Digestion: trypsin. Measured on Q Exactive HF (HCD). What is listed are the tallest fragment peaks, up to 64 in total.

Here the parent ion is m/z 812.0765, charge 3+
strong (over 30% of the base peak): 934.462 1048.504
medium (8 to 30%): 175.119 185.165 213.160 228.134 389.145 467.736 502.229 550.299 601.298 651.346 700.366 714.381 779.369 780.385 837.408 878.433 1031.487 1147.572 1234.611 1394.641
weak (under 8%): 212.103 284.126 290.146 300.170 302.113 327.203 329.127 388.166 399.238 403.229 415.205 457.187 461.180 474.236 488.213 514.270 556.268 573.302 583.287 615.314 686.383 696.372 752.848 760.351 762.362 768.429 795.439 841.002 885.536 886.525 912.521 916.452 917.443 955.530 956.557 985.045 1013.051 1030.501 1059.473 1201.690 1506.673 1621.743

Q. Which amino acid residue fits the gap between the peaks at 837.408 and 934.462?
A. Peak-to-peak difference 97.054; matches proline (P), residue mass 97.053.

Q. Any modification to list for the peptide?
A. Yes. Modification(s): carbamidomethylation on C10.

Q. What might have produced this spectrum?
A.
1. VLSDWLVVQC(cam)SVNPGETFLDR | 0.99

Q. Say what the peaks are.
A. 175.119 -> y1 | 185.165 -> a2 | 212.103 -> int NP | 213.160 -> b2 | 228.134 -> int VQ | 284.126 -> int PGE | 290.146 -> y2 | 300.170 -> int WL | 302.113 -> int DW | 327.203 -> int VVQ | 388.166 -> int VQC(cam) | 389.145 -> int SDW | 399.238 -> int WLV | 403.229 -> y3 | 461.180 -> int C(cam)SVN | 467.736 -> y8^2+ | 502.229 -> int LSDW | 550.299 -> y4 | 573.302 -> a5 | 583.287 -> b5-18 | 601.298 -> b5 | 651.346 -> y5 | 686.383 -> a6 | 696.372 -> b6-18 | 714.381 -> b6 | 752.848 -> y13-18^2+ | 780.385 -> y6 | 795.439 -> b7-18 | 837.408 -> y7 | 912.521 -> b8 | 916.452 -> y8-18 | 917.443 -> y8-17 | 934.462 -> y8 | 1030.501 -> y9-18 | 1031.487 -> y9-17 | 1048.504 -> y9 | 1147.572 -> y10 | 1234.611 -> y11 | 1394.641 -> y12

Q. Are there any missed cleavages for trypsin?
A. Zero missed sites.

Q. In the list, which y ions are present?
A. y1, y2, y3, y4, y5, y6, y7, y8, y9, y10, y11 and y12.

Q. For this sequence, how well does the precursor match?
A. Compared with the calculated m/z (812.0739), the error amounts to +3.2 ppm.